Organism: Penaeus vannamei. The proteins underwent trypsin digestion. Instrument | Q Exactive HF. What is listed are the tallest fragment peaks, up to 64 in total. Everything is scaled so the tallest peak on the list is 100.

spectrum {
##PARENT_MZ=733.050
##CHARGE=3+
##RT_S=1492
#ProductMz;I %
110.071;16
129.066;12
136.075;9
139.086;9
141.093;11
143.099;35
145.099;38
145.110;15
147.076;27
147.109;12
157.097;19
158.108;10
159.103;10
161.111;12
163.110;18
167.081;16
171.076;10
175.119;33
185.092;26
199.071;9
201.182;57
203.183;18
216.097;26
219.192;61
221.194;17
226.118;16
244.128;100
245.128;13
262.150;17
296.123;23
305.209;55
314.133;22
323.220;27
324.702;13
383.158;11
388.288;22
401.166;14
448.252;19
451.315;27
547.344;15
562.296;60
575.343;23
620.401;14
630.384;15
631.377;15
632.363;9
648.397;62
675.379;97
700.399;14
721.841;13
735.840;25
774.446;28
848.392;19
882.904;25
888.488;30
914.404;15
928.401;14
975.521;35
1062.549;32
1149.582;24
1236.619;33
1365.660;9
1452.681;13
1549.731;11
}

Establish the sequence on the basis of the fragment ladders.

The precursor appears at m/z 733.050 with charge 3+; its neutral mass is 2196.128 Da.

y series, read from the C-terminus, beginning at water plus a proton (19.018):
y1 175.119: +156.101 = R
y2 262.150: +87.031 = S
y4 448.252: +186.102 = a gap that fits S + V (order open)
y5 562.296: +114.044 = N
y6 675.379: +113.083 = L/I
y7 774.446: +99.067 = V
y8 888.488: +114.042 = N
y9 975.521: +87.033 = S
y10 1062.549: +87.028 = S
y11 1149.582: +87.033 = S
y12 1236.619: +87.037 = S
y13 1365.660: +129.041 = E
y14 1452.681: +87.021 = S
y15 1549.731: +97.050 = P
From the final y ion to the full peptide (MH+): 647.40 = a gap of unknown composition

Series: b; read from: N-terminus; start: a proton (1.007):
b2 216.097: +215.090 = a gap that fits N + T, or Q + S (order open)
b3 648.397: +432.300 = K(+304.21)

From these steps alone: <gap 215.090>K(itraq8)PSESSSSNVLN<gap 186.102>SR. I and L are not distinguished.

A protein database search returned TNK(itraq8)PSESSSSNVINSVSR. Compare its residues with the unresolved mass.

215.090 = TN (calculated 215.091)
186.102 = SV (calculated 186.100)
The whole peptide comes to 2196.129 Da, against 2196.128 measured.

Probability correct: 99%
Peak labels: {"175.12": "y1", "199.07": "b2-NH3", "216.10": "b2", "262.15": "y2", "296.12": "internal PSE-H2O", "314.13": "internal PSE", "324.70": "b3++", "401.17": "internal PSES", "448.25": "y4", "562.30": "y5", "620.40": "a3", "630.38": "b3-H2O", "631.38": "b3-NH3", "648.40": "b3", "675.38": "y6", "774.45": "y7", "888.49": "y8", "975.52": "y9", "1062.55": "y10", "1149.58": "y11", "1236.62": "y12", "1365.66": "y13", "1452.68": "y14", "1549.73": "y15"}